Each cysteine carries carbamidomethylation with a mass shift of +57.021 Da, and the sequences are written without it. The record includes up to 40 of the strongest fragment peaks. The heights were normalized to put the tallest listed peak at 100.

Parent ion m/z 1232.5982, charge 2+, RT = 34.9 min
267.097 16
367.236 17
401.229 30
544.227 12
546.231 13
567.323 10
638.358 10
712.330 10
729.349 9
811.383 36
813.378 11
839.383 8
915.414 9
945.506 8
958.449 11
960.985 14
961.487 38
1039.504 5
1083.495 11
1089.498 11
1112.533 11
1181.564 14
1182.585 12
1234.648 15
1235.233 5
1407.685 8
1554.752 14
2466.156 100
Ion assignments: 811.383 = b(8) | 367.236 = PAVV internal | 1181.564 = b(12) | 1554.752 = y(16) | 960.985 = y(20)++ | 544.227 = b(5) | 958.449 = y(10) | 712.330 = y(7)-NH3 | 729.349 = y(7) | 1407.685 = y(15)-H2O | 1039.504 = b(10)
Candidate: VEEADPAVVEAAPVEASAEEAGAPR - high, 90%
Modified residues: none
Formula: C104H166N28O41
Theoretical neutral mass: 2463.1765 Da
Cleavages seen: 7 of 24
Taxon: Brucella abortus

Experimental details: Species: Brucella abortus. Conditions of this sample: material: cell lysate; extract: Strep-tag affinity pull-down of MpcA (MagStrep XT beads). Cleavage enzyme: trypsin. Recorded on timsTOF Pro.